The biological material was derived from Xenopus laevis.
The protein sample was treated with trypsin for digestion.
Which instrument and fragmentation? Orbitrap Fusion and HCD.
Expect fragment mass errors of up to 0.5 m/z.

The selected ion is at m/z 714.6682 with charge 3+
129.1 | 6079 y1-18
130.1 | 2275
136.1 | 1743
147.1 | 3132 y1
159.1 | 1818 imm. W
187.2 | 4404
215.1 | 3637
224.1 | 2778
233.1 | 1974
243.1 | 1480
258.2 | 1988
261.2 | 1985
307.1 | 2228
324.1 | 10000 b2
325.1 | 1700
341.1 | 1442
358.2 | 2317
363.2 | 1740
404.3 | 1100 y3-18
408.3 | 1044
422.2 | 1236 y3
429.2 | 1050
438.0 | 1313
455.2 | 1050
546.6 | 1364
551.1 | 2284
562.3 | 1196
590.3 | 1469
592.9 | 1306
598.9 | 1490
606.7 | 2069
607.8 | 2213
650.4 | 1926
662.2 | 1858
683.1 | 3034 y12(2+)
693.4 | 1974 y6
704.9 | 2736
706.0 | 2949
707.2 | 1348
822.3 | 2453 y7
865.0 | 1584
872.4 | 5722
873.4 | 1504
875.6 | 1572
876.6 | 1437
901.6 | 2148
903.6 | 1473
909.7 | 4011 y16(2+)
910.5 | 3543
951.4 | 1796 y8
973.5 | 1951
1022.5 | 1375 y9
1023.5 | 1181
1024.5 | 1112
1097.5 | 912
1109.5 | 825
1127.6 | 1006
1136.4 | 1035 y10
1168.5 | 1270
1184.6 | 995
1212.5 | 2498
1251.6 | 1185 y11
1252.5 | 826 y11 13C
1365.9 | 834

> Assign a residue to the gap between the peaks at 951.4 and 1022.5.
For a gap of 71.1, the match is alanine (A), with residue mass 71.0.

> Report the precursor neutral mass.
Using (m/z − 1.00728) × 3, the mass is 2140.983 Da.

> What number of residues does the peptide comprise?
Number of residues: 18.

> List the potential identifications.
- WHPDKNLDNAEEAAEQFK 99%